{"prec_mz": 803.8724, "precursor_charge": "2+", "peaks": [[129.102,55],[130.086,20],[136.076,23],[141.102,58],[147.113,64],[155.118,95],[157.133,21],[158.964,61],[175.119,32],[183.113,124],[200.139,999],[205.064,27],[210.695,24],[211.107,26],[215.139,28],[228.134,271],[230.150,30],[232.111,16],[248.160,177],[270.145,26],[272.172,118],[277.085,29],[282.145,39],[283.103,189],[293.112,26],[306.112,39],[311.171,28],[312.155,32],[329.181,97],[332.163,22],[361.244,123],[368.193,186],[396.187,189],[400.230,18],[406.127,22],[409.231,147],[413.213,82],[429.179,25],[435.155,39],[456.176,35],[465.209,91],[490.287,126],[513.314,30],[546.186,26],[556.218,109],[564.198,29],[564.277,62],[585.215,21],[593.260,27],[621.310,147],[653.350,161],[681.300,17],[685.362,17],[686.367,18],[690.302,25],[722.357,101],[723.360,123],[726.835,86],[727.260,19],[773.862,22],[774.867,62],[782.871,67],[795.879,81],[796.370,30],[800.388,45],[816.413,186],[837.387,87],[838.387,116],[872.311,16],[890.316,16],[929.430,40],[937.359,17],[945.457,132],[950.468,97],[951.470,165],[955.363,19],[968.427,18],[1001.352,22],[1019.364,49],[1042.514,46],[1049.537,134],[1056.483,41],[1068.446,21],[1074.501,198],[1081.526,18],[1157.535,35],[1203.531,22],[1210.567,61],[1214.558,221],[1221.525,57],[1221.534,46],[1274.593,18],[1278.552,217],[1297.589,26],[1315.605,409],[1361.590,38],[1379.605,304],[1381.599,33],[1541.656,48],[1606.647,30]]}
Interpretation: NITGM[+15.9949]EEYYEITK
Probability correct: 0.99
Other contenders: none close
Formula: C70H107N15O26S
Error: +4.4 ppm
Intensity explained: 56%
From protein: TPR repeat protein (NVIE_008090, A0A060HN84)
Residues the ladder does not order: N1-I2
Fragment matches: 129.102 -> y1-18; 130.086 -> y1-17; 136.076 -> Imm-Y; 147.113 -> y1; 200.139 -> a2; 205.064 -> GM[+15.9949] internal; 211.107 -> b2-17; 215.139 -> IT internal; 228.134 -> b2; 230.150 -> y2-18; 248.160 -> y2; 277.085 -> M[+15.9949]E internal; 293.112 -> EY internal; 306.112 -> TGM[+15.9949] internal; 311.171 -> b3-18; 312.155 -> b3-17; 329.181 -> b3; 361.244 -> y3; 368.193 -> b4-18; 406.127 -> M[+15.9949]EE internal; 435.155 -> TGM[+15.9949]E internal; 456.176 -> EYY internal; 490.287 -> y4; 585.215 -> EEYY internal; 653.350 -> y5; 681.300 -> y11-18(2+); 690.302 -> y11(2+); 816.413 -> y6; 937.359 -> b8-17; 945.457 -> y7; 1056.483 -> y8-18; 1074.501 -> y8; 1157.535 -> y9-64; 1203.531 -> y9-18; 1214.558 -> y10-64; 1221.534 -> y9; 1278.552 -> y10; 1315.605 -> y11-64; 1361.590 -> y11-18; 1379.605 -> y11

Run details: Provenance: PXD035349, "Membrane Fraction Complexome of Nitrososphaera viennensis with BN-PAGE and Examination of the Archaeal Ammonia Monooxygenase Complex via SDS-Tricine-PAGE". Source species: Nitrososphaera viennensis EN76. Sample details: strain: EN76; material: membrane fraction; medium: freshwater medium with ammonium chloride and pyruvate; setting: continuous bioreactor culture; extract: n-dodecyl-beta-D-maltoside solubilised membrane proteins, gel bands. Digested with trypsin. The experiment used Q Exactive HF as its mass spectrometer. Processing: isotope clusters collapsed and converted to charge 1; other peaks left as measured.